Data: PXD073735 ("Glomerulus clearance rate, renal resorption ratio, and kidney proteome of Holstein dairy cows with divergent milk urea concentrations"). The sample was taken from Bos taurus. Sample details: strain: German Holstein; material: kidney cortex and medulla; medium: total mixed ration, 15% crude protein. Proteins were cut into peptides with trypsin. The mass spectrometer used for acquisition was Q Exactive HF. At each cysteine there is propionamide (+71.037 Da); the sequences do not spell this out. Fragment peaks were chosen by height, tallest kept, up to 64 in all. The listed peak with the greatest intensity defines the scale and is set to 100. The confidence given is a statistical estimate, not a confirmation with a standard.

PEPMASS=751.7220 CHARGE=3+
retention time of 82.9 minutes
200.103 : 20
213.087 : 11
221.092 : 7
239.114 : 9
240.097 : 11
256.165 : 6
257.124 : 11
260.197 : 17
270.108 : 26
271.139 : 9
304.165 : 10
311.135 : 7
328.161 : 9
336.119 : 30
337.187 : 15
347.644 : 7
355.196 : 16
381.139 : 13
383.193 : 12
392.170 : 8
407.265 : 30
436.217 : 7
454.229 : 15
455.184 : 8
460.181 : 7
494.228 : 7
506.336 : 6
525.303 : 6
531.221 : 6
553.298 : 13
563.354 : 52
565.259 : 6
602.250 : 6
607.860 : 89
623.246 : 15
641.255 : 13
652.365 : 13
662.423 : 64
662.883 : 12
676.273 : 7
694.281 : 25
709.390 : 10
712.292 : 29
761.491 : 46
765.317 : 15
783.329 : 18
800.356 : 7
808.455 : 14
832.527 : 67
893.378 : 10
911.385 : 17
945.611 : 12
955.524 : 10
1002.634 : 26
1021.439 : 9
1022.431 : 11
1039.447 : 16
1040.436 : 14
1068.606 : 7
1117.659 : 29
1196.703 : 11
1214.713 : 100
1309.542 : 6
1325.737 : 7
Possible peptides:
* YGDFGTAAQQPDGLAVVGVFLK - 99%
Mods: none; Calculated monoisotopic mass: 2252.1477 Da; Bonds covered: 17 of 21; Measured neutral mass: 2252.144 Da; Stretches of unproven order: Y1-G2, F4-T6, L21-K22
Assignments: 200.10 (AQ internal) | 213.09 (PD internal) | 221.09 (b2) | 256.17 (VVG internal) | 257.12 (QQ internal) | 260.20 (y2) | 270.11 (PDG internal) | 271.14 (AAQ internal) | 304.17 (GVF internal) | 328.16 (AQQ internal) | 336.12 (b3) | 383.19 (PDGL internal) | 407.27 (y3) | 454.23 (PDGLA internal) | 506.34 (y4) | 553.30 (PDGLAV internal) | 563.35 (y5) | 607.86 (y12(2+)) | 623.25 (b6-18) | 641.26 (b6) | 662.42 (y6) | 662.88 (y13-18(2+)) | 694.28 (b7-18) | 712.29 (b7) | 761.49 (y7) | 765.32 (b8-18) | 783.33 (b8) | 832.53 (y8) | 893.38 (b9-18) | 911.39 (b9) | 945.61 (y9) | 1002.63 (y10) | 1021.44 (b10-18) | 1039.45 (b10) | 1117.66 (y11) | 1196.70 (y12-18) | 1214.71 (y12) | 1325.74 (y13-17)